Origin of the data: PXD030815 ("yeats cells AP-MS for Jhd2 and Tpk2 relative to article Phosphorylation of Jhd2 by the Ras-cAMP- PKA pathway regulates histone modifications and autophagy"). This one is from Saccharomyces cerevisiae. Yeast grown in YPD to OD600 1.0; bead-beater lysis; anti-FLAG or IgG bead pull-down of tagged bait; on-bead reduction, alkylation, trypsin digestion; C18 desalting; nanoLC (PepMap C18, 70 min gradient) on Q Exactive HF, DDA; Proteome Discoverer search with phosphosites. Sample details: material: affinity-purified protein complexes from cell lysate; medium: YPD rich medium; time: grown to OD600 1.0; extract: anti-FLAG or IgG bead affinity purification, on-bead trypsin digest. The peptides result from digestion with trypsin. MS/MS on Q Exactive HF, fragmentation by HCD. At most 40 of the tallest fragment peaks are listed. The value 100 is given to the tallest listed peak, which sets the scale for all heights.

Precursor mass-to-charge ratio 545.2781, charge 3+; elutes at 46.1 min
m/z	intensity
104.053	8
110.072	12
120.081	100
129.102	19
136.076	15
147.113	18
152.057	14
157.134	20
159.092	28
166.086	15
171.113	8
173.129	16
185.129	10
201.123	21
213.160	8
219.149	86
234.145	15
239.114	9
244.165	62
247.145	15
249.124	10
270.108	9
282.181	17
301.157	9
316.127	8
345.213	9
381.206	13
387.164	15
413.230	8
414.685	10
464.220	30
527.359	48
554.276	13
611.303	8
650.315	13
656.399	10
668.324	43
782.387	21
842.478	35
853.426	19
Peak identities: y1 147.113, y2 234.145, y5 611.303, y6 668.324, b2 185.129, b5 554.276, b7 782.387, b8 853.426, y1-H2O 129.102, y6-H2O 650.315, a2 157.134, immonium M 104.053, immonium H 110.072, immonium F 120.081
Ranked matches: {"AITHMIDALGTEFSK": "99%"}
Calculated monoisotopic mass: 1632.8181 Da
Explained intensity: 38%
Bonds covered: 8 of 14
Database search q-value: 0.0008
Order not shown by the fragments: A1-I2, T3-M5, I6-D7, T11-F13